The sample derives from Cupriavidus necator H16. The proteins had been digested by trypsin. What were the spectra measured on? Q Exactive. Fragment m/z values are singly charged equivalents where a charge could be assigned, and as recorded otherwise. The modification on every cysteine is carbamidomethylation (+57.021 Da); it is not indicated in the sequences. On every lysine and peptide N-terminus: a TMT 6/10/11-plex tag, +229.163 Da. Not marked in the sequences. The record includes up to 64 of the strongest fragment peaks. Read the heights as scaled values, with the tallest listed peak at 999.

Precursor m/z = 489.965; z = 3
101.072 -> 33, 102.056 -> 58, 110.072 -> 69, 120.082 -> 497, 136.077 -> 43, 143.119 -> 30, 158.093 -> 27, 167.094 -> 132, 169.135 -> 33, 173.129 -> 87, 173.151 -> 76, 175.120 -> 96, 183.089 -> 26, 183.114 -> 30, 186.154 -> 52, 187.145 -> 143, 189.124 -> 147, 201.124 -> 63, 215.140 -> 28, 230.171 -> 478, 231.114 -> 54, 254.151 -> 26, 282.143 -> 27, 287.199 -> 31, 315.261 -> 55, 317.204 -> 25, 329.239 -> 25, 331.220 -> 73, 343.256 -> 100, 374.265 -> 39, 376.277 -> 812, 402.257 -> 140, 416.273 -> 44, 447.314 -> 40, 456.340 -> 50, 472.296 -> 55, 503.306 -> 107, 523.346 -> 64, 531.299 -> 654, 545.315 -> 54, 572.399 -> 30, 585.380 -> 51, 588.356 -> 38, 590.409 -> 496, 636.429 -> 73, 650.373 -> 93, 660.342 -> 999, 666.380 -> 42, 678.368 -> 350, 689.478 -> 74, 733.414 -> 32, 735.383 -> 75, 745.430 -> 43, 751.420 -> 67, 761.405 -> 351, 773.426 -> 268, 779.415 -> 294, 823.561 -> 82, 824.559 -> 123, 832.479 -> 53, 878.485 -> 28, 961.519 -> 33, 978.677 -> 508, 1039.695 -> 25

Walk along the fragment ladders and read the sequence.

Charge 3+ and m/z 489.965 put the neutral mass of the precursor at 1466.873 Da.

y ions, from the C-terminus, starting at water plus a proton (19.018):
y1 376.277: +357.259 = K(+229.16)
y3 590.409: +214.132 = possibly L/I + T
y4 689.478: +99.069 = V
From the last y ion up to MH+: 778.40 = a gap, not read here

b ladder as read from the N-terminus, with a proton (1.007) as the base:
b1 331.220: +330.213 = T with the terminal +229.16
b2 402.257: +71.037 = A
b3 531.299: +129.042 = E
b4 678.368: +147.069 = F
b5 779.415: +101.047 = T
b6 878.485: +99.070 = V
Taking water and the last b ion from MH+ leaves 571.38 = a gap, not read here

Combined: TAEFTV[214.132]K. These steps give only the mass of each gap.

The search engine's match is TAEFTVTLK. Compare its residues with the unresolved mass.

214.132: TL, 214.132 by calculation
Whole peptide: calculated 1466.875 Da, measured 1466.873.

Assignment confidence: firm
Peak identities: 102.056: immonium E, 120.082: immonium F, 173.129: internal TV-CO, 183.114: internal TV-H2O, 187.145: internal TL-CO, 201.124: internal TV, 215.140: internal TL, 230.171: whole tag, 287.199: y3-NH3 2+, 331.220: b1, 374.265: a2, 376.277: y1, 402.257: b2, 503.306: a3, 531.299: b3, 572.399: y3-H2O, 590.409: y3, 650.373: a4, 678.368: b4, 689.478: y4, 751.420: a5, 761.405: b5-H2O, 779.415: b5, 878.485: b6, 961.519: b7-H2O